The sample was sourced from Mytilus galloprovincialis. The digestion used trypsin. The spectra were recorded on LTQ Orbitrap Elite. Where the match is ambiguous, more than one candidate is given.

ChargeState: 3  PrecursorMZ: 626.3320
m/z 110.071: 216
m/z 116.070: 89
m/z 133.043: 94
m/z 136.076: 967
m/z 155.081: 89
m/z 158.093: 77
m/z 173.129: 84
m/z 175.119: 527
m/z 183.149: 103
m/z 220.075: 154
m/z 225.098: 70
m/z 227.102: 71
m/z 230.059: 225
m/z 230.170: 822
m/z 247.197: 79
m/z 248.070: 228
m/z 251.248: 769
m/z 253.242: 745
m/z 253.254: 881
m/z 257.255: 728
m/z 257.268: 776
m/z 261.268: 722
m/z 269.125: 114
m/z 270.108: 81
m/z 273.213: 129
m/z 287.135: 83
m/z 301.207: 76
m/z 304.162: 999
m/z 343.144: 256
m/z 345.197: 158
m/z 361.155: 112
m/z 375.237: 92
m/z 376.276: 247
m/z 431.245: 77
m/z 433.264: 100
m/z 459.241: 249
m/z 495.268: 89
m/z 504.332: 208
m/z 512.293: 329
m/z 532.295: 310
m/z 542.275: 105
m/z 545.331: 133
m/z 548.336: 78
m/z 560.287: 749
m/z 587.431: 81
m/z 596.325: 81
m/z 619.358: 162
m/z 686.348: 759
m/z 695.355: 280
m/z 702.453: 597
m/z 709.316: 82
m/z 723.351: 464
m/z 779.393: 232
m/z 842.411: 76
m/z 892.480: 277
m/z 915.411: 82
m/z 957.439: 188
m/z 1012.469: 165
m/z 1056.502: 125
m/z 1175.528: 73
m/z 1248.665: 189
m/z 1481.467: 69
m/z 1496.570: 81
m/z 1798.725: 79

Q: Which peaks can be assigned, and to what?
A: 175.119 is y1 | 304.162 is y2 | 686.348 is y6 | 915.411 is y8 | 1012.469 is y9 | 1175.528 is y10 | 587.431 is b1 | 702.453 is b2 | 433.264 is b3^2 | 596.325 is b6^2 | 1248.665 is b7 | 158.093 is y1-NH3 | 287.135 is y2-NH3 | 270.108 is int. DGP | 136.076 is immonium Y | 230.170 is intact tag

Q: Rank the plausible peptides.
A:
  [+229.1629]-K[+229.1629]DYPNDGPIDER (99%)